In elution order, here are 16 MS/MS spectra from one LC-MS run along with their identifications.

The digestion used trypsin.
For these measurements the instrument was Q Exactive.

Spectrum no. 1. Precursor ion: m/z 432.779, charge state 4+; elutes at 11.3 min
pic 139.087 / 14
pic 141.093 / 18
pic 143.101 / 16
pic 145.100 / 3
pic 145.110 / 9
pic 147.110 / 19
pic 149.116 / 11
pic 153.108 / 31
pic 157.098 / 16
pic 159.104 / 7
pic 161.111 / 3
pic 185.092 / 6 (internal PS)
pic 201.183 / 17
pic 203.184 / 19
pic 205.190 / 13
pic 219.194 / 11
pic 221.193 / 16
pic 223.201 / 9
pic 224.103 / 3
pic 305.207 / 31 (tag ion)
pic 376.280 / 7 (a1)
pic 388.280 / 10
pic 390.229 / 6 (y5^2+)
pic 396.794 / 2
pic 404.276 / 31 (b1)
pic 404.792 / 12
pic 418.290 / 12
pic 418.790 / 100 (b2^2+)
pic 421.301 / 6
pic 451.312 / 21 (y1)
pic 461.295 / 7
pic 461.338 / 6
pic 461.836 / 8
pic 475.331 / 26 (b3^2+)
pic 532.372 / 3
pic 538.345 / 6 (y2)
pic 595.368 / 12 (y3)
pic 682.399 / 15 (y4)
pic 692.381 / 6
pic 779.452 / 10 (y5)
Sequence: [iTRAQ8plex]-VK[iTRAQ8plex]LPSGSK[iTRAQ8plex] (confidence 90%)
Bonds covered: 7 of 7; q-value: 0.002; Measured neutral mass: 1727.087 Da

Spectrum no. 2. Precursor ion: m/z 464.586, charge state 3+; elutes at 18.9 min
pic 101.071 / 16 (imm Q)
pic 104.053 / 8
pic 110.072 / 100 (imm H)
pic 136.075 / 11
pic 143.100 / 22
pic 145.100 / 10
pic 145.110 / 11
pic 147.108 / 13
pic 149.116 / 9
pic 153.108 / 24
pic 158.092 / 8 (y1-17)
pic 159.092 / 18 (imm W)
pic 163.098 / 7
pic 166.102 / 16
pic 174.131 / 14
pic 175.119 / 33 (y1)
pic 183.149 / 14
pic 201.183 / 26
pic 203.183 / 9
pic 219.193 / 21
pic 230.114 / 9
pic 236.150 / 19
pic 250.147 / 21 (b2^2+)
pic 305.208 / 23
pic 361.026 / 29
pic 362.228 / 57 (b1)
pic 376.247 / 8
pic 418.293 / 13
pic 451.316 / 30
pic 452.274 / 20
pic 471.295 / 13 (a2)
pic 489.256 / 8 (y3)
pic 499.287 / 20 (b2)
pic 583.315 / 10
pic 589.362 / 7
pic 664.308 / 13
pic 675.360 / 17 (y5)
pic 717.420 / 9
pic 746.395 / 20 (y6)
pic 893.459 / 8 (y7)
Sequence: [iTRAQ8plex]-GHFASVWQR (confidence 99%)
Bonds covered: 6 of 8; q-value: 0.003; Measured neutral mass: 1390.736 Da

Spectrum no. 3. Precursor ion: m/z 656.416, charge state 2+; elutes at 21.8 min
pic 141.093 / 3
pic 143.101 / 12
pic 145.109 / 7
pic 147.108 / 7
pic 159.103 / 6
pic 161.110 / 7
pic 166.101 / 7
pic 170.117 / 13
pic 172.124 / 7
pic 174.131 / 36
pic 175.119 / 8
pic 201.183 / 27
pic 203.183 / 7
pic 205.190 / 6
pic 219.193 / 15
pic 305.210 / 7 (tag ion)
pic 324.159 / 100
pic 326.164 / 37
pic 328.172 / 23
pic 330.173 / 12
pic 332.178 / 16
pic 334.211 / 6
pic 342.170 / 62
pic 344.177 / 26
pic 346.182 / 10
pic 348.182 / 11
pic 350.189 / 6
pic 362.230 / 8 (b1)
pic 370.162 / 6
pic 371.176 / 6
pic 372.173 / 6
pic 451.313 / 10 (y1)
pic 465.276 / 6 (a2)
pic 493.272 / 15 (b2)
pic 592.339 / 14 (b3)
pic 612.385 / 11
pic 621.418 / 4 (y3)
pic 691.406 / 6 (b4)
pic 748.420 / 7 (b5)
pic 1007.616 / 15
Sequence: [iTRAQ8plex]-GMVVGIK[iTRAQ8plex] (confidence 90%)
Bonds covered: 6 of 6; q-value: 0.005; Measured neutral mass: 1310.817 Da

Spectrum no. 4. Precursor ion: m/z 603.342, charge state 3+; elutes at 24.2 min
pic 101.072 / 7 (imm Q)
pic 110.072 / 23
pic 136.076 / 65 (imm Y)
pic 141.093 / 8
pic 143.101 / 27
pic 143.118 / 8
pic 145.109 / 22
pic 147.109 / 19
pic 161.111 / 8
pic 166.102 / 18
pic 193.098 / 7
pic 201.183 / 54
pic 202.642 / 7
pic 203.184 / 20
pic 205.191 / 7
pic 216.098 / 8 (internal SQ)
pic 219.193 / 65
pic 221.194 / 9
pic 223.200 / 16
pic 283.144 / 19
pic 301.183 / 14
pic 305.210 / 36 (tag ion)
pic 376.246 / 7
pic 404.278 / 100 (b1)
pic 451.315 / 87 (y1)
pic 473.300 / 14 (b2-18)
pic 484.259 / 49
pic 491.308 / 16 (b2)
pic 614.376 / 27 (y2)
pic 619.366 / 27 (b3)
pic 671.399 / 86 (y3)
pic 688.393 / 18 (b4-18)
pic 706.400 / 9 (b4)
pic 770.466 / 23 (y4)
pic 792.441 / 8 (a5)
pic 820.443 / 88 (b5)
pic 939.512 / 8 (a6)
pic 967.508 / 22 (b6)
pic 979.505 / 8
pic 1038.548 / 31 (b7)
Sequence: [iTRAQ8plex]-VSQSNFAVGYK[iTRAQ8plex] (confidence 99%)
Bonds covered: 10 of 10; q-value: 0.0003; Measured neutral mass: 1807.004 Da

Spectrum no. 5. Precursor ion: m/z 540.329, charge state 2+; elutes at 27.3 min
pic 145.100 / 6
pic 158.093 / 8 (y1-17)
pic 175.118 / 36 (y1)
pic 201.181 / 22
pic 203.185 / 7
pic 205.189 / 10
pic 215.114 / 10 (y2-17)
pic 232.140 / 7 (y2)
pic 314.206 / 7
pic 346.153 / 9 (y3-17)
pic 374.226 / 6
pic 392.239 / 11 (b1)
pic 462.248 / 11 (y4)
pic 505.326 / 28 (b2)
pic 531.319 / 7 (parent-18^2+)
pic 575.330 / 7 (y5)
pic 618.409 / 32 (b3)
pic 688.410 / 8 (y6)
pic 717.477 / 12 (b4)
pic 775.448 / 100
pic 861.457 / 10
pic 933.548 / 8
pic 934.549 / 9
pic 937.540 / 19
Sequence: [iTRAQ8plex]-SLLVMGR (confidence 99%)
Bonds covered: 6 of 6; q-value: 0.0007; Measured neutral mass: 1078.643 Da

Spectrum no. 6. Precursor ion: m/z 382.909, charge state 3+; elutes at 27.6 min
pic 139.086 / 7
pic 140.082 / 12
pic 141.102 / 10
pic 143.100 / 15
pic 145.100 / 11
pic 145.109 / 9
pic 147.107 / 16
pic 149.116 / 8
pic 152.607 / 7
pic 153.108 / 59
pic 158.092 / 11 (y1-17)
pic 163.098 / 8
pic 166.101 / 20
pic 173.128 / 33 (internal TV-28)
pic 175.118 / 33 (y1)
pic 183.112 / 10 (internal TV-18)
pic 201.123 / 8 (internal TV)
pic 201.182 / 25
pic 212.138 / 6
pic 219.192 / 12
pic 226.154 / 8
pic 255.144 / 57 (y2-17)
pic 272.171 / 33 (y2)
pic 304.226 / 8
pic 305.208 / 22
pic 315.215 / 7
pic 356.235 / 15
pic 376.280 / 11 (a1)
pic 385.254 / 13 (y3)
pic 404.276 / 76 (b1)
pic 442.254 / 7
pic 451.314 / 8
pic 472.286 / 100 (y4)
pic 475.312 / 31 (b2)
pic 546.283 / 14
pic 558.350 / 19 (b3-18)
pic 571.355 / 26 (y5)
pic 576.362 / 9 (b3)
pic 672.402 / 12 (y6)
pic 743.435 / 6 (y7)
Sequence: [iTRAQ8plex]-VATVSLPR (confidence 99%)
Bonds covered: 7 of 7; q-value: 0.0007; Measured neutral mass: 1145.705 Da

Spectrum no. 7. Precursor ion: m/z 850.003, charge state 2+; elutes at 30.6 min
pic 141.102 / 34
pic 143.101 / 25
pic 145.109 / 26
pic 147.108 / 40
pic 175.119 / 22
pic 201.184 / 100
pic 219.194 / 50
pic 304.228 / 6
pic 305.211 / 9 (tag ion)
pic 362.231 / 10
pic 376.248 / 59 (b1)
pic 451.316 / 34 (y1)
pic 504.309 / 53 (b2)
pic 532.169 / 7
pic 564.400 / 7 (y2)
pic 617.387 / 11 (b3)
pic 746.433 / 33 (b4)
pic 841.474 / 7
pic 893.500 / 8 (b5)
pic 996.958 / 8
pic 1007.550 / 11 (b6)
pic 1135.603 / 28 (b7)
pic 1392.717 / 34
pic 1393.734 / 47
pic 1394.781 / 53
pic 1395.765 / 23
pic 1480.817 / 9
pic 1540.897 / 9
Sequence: [iTRAQ8plex]-AQLEFNQIK[iTRAQ8plex] (confidence 99%)
Bonds covered: 8 of 8; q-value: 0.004; Measured neutral mass: 1697.991 Da

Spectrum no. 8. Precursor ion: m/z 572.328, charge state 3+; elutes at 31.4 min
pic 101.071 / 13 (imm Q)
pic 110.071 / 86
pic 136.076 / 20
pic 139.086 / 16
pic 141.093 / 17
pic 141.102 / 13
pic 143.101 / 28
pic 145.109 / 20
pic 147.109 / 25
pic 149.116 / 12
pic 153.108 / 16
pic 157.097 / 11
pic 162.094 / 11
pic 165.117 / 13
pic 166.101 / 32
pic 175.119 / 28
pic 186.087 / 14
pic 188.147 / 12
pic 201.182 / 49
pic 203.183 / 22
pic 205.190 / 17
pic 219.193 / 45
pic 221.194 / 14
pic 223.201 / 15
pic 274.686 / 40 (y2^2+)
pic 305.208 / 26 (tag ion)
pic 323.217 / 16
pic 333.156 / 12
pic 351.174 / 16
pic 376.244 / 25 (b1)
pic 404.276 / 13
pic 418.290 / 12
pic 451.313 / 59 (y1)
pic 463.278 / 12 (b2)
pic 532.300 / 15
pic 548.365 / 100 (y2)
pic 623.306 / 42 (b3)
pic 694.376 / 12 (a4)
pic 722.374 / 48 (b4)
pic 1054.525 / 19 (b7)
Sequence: [iTRAQ8plex]-ASC[Carbamidomethyl]VFGQLPK[iTRAQ8plex] (confidence 99%)
Bonds covered: 7 of 9; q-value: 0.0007; Measured neutral mass: 1713.962 Da

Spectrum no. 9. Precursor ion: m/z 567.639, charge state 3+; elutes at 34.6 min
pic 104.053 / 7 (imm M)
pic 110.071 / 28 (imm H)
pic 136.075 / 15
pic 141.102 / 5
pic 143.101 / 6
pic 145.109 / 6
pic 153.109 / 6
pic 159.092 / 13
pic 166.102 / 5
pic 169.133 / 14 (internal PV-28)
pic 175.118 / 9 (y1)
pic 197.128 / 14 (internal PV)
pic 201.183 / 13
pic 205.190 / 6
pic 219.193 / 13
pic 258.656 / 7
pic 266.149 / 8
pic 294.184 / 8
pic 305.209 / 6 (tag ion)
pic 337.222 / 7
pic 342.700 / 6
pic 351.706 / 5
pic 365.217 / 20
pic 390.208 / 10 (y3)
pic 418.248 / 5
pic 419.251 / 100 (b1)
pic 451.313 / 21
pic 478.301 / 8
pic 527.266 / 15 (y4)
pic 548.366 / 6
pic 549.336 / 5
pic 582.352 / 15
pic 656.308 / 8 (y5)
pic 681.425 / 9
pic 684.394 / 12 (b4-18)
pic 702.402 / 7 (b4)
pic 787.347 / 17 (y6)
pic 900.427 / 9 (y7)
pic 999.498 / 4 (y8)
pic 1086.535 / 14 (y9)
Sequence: [iTRAQ8plex]-NPVSVLMEHSQR (confidence 99%)
Bonds covered: 9 of 11; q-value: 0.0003; Measured neutral mass: 1699.895 Da

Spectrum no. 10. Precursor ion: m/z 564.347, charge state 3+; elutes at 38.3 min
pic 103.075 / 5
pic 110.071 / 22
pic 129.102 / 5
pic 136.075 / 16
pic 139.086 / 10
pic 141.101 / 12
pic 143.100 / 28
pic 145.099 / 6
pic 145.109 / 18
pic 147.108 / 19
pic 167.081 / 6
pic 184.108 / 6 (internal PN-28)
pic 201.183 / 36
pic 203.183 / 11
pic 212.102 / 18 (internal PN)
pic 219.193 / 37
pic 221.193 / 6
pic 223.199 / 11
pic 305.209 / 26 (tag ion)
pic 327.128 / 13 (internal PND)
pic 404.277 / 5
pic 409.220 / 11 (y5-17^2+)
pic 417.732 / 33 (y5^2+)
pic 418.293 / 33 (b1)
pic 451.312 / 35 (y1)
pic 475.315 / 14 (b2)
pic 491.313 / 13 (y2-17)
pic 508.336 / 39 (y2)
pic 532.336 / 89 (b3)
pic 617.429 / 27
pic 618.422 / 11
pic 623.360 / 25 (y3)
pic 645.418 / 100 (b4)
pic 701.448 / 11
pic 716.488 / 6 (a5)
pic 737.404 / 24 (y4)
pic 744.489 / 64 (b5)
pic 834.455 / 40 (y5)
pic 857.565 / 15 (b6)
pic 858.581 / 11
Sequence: [iTRAQ8plex]-LGGIVLPNDGK[iTRAQ8plex] (confidence 99%)
Bonds covered: 10 of 10; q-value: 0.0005; Measured neutral mass: 1690.019 Da

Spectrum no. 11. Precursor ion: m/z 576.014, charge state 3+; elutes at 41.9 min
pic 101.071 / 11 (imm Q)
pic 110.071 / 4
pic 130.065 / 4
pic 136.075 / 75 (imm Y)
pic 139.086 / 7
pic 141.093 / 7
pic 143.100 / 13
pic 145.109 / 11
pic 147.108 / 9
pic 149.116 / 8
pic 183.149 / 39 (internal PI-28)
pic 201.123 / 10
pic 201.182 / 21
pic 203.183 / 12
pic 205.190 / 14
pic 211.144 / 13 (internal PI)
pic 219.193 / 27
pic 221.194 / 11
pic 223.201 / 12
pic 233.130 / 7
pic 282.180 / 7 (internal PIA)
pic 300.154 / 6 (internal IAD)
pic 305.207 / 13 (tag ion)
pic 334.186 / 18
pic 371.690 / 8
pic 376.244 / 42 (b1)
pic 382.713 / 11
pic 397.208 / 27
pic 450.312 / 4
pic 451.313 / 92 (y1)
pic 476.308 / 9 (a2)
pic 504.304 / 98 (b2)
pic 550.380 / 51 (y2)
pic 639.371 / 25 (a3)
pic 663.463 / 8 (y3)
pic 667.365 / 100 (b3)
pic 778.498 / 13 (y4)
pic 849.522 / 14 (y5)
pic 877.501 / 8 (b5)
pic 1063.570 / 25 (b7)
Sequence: [iTRAQ8plex]-AQYPIADLVK[iTRAQ8plex] (confidence 99%)
Bonds covered: 8 of 9; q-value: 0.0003; Measured neutral mass: 1725.020 Da

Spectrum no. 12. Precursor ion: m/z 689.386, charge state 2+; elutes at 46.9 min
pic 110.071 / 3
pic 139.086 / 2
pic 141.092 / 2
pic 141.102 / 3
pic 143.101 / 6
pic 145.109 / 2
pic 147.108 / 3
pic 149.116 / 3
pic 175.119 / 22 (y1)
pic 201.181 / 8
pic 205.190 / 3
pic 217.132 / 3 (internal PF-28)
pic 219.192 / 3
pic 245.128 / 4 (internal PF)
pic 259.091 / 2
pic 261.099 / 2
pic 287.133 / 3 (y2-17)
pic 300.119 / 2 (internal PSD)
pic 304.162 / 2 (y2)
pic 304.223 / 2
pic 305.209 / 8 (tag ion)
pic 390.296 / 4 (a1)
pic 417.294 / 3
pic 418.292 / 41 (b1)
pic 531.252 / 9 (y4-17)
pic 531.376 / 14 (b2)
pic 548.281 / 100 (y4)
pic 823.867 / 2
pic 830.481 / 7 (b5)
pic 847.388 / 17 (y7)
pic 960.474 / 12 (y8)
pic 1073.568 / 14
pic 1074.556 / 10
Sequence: [iTRAQ8plex]-LLPSDPFER (confidence 95%)
Bonds covered: 5 of 8; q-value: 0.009; Measured neutral mass: 1376.757 Da

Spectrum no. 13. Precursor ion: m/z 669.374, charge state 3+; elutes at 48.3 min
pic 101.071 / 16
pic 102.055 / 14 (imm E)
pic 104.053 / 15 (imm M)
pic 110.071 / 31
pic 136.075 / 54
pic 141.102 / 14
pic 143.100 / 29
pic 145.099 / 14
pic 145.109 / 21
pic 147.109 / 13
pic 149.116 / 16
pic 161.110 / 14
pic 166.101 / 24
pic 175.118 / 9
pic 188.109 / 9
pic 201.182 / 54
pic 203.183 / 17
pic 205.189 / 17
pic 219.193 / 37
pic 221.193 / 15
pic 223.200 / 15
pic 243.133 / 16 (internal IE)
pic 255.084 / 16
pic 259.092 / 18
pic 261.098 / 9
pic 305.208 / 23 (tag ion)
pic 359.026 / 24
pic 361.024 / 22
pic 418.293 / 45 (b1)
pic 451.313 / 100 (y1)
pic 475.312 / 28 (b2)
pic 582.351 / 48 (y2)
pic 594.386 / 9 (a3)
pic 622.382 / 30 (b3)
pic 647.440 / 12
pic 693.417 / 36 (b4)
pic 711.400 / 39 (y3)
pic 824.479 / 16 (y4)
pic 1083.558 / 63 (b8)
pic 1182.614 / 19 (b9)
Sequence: [iTRAQ8plex]-LGFATSSDVIEMK[iTRAQ8plex] (confidence 99%)
Bonds covered: 9 of 12; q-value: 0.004; Measured neutral mass: 2005.100 Da

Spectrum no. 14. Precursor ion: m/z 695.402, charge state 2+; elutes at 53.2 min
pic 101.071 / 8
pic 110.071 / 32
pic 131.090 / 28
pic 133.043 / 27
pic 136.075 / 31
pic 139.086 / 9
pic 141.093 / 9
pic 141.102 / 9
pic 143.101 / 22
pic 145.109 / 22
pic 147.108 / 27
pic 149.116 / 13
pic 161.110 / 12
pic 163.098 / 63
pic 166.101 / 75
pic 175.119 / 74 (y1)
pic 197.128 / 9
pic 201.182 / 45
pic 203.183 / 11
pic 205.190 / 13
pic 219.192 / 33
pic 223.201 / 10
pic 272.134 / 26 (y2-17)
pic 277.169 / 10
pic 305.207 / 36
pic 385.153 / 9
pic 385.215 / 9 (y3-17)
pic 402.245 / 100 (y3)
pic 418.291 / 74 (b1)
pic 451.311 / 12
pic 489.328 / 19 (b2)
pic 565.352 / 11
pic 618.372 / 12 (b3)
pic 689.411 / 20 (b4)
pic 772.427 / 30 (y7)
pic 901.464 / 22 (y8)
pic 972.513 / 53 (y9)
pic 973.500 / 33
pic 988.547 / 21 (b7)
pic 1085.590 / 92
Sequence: [iTRAQ8plex]-LAEAADLLNR (confidence 98%)
Bonds covered: 6 of 9; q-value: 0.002; Measured neutral mass: 1388.789 Da

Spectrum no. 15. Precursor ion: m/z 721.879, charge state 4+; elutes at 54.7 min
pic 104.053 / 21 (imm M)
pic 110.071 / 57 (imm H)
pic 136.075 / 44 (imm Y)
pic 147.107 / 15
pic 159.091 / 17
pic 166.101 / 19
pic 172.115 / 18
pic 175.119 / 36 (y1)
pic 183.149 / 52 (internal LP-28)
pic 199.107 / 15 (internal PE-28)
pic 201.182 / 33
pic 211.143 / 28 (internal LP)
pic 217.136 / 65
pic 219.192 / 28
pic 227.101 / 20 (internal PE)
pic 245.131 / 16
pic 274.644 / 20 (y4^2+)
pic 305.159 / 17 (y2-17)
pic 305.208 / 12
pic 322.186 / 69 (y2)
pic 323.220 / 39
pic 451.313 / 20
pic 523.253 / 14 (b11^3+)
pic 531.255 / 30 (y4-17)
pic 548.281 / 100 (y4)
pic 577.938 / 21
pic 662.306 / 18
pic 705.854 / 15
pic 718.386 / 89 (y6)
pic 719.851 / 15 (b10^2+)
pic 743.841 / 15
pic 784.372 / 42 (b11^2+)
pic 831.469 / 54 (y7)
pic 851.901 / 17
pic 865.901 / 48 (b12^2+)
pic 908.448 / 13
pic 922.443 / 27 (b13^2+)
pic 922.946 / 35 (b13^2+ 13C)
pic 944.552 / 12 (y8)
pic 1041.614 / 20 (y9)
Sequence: [iTRAQ8plex]-MIADDHSLNHEYLPILGLPEFR (confidence 90%)
Bonds covered: 10 of 21; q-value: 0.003; Measured neutral mass: 2883.487 Da

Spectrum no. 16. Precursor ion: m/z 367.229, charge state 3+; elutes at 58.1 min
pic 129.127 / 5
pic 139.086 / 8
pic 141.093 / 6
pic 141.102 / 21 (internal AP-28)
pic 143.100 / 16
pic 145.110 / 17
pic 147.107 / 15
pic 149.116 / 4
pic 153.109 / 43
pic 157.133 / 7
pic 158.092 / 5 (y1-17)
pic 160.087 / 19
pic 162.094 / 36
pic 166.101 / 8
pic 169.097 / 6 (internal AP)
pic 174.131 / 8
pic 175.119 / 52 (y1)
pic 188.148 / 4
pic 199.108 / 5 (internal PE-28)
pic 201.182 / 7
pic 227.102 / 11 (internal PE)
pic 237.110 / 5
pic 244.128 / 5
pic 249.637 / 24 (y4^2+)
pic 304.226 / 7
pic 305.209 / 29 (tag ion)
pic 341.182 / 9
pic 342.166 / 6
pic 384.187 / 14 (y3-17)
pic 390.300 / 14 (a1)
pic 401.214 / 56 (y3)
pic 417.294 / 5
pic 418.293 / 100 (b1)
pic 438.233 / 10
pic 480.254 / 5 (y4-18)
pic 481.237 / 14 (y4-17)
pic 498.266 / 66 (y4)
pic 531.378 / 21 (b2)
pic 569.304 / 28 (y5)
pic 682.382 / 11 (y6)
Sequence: [iTRAQ8plex]-IIAPPER (confidence 99%)
Bonds covered: 5 of 6; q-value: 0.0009; Measured neutral mass: 1098.665 Da